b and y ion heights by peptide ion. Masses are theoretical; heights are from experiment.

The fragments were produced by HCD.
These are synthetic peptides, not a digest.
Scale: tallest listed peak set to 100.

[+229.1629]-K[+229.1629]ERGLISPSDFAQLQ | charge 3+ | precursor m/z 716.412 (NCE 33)
147.076 74 y1
260.160 53 y2
388.219 3 y3
436.790 1 b3 2+
521.842 2 b5 2+
578.384 7 b6 2+
621.900 9 b7 2+
713.943 5 b9 2+
771.456 100 b10 2+
844.990 39 b11 2+
880.509 57 b12 2+
944.538 67 b13 2+
1001.080 6 b14 2+

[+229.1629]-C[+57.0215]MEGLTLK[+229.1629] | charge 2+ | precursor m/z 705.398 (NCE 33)
376.276 100 y1
390.201 89 b1
489.360 42 y2
521.241 36 b2
590.407 64 y3
650.284 73 b3
703.492 16 y4
707.305 37 b4
760.513 77 y5
820.389 46 b5
889.556 32 y6
921.437 38 b6
1020.596 38 y7
1034.521 22 b7

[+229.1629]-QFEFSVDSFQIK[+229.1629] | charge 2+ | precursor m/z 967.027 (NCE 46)
358.229 100 b1
376.276 52 y1
489.360 17 y2
505.297 36 b2
617.418 5 y3
634.340 62 b3
781.408 22 b4
851.519 3 y5
868.440 18 b5
966.546 3 y6
1082.536 14 b7
1169.568 3 b8

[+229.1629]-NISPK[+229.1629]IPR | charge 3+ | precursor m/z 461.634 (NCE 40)
175.119 37 y1
272.172 33 y2
344.213 50 b1
385.256 8 y3
420.287 13 y5 2+
457.297 42 b2
463.803 15 y6 2+
499.824 100 b5 2+
520.345 12 y7 2+
544.329 39 b3
556.366 15 b6 2+
641.382 2 b4
742.514 2 y4
839.566 16 y5
926.598 18 y6
1039.682 6 y7